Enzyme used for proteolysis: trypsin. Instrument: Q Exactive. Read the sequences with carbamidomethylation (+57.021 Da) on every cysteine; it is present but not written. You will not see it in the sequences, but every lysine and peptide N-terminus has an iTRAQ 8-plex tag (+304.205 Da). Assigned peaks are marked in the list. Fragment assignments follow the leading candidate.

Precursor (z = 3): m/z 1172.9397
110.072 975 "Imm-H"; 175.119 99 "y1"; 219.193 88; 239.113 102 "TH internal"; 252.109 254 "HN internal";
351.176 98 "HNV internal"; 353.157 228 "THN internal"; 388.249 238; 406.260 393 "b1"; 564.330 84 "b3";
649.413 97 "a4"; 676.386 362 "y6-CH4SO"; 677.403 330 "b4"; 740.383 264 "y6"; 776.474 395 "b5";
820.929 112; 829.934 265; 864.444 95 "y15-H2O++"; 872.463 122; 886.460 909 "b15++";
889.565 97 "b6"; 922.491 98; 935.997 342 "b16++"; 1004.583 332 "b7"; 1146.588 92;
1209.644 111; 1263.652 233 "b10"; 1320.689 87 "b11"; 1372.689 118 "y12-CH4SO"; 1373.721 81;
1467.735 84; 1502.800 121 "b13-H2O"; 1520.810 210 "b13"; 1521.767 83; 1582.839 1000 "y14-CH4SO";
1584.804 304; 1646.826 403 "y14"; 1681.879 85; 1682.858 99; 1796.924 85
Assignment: TTGIVLDSGDGVTHNVPIYEGYALPHAIM(+15.99)R
ID confidence: 90%
Mods: oxidation on M29
Formula: C149[13C]7H246N41[15N]O48S
Calculated monoisotopic mass: 3515.8026 Da
Precursor error: -1.5 ppm
Cleavages seen: 13 of 29
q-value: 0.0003
Measured neutral mass: 3515.797 Da
Stretches of unproven order: T2-G3, S8-D10, V12-T13, H14-N15, P17-L24, P25-M29